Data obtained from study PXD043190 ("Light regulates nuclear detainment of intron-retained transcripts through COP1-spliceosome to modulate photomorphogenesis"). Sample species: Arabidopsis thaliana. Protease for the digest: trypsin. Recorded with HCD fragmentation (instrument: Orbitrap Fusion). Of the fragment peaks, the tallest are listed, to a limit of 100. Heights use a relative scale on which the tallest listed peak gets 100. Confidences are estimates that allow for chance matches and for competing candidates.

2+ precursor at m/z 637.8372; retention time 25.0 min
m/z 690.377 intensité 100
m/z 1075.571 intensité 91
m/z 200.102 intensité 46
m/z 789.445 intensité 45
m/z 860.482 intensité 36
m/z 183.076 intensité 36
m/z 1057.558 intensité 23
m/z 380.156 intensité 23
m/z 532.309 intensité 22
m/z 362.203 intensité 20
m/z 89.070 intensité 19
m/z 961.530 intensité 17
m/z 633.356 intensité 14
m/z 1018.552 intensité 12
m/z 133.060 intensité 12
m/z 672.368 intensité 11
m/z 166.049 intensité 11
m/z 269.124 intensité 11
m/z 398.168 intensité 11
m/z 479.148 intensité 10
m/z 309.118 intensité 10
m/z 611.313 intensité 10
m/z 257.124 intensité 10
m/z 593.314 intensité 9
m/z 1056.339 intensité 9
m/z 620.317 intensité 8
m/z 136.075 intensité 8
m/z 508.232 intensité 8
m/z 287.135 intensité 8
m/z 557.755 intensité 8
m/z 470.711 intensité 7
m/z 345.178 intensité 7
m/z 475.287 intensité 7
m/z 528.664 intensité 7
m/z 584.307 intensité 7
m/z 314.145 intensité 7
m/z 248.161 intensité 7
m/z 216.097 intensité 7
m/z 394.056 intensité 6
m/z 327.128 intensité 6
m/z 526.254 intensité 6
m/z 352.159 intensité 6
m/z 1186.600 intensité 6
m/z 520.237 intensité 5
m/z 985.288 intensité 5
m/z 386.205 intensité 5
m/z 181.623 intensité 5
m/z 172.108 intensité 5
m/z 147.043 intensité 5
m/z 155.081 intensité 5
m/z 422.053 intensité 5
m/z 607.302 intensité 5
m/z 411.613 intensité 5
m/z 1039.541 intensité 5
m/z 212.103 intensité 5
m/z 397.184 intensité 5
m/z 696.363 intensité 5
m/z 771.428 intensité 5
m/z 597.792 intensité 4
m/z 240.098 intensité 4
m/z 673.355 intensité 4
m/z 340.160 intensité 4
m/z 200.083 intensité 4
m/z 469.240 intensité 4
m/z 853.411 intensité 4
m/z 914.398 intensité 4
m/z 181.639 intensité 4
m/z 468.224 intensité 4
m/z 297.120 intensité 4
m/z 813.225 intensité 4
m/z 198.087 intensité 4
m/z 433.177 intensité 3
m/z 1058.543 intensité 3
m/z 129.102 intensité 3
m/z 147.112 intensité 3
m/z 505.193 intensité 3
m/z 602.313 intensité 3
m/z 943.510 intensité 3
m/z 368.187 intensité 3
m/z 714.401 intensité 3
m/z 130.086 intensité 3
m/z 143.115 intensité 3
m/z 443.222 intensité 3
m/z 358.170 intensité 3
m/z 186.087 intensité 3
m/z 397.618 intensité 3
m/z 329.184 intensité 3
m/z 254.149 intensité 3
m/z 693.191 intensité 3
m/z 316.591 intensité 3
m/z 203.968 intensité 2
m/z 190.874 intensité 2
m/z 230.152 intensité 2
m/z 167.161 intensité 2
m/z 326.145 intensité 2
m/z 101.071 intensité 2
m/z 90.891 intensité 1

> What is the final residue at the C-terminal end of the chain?
The residue is lysine (K).

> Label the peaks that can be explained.
imm. Q: 101.07
y1-H2O: 129.10
y1-NH3: 130.09
y1: 147.11
a2: 172.11
b2-NH3: 183.08
int(QG): 186.09
int(NT-H2O): 198.09
b2: 200.10
int(NT): 216.10
y2-H2O: 230.15
b3-NH3: 240.10
y2: 248.16
b3: 257.12
int(GGTA): 287.14
b4-NH3: 297.12
b4: 314.15
int(LNT): 329.18
y3-NH3: 345.18
y3: 362.20
int(TGLN): 386.21
b5-H2O: 397.18
b5-NH3: 398.17
b6-H2O: 468.22
y4: 475.29
y5: 532.31
y13-H2O^2: 593.31
y6: 633.36
y7-H2O: 672.37
y7-NH3: 673.36
y7: 690.38
y8-H2O: 771.43
y8: 789.45
y9: 860.48
y10: 961.53
y11: 1018.55
y12-H2O: 1057.56
y12-NH3: 1058.54
y12: 1075.57
y13-NH3: 1186.60

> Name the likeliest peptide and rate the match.
AQGGTAVGTGLNTK
Match confidence: confident

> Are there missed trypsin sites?
Missed sites: 0.